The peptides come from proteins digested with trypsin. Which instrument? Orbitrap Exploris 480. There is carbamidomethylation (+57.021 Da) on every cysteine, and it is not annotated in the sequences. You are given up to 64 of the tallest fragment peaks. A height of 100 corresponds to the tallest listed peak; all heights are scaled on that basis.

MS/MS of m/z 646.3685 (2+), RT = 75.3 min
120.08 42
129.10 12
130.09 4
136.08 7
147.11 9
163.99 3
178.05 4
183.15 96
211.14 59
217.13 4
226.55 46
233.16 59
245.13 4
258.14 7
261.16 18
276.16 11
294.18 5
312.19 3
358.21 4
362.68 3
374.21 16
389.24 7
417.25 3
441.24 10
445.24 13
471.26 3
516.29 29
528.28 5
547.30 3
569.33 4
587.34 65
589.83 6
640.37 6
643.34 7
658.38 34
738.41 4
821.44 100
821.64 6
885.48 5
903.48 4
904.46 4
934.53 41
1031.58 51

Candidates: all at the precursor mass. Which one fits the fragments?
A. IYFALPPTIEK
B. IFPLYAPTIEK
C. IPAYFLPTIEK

The answer is B.

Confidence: firm, 99%
Peak annotations: 120.08: imm(F) | 129.10: y_1-H2O | 130.09: y_1-NH3 | 136.08: imm(Y) | 147.11: y_1 | 183.15: int PL-CO | 211.14: int PL | 217.13: int FP-CO | 233.16: a_2 | 245.13: int FP | 258.14: y_2-H2O | 261.16: b_2 | 276.16: y_2 | 294.18: y_5^2 | 312.19: int PTI | 358.21: b_3 | 374.21: int PLY | 389.24: y_3 | 441.24: int PTIE | 445.24: int PLYA | 516.29: y_9^2 | 569.33: y_5-H2O | 587.34: y_5 | 589.83: y_10^2 | 640.37: y_6-H2O | 643.34: int PLYAPT | 658.38: y_6 | 821.44: y_7 | 885.48: b_8-H2O | 934.53: y_8 | 1031.58: y_9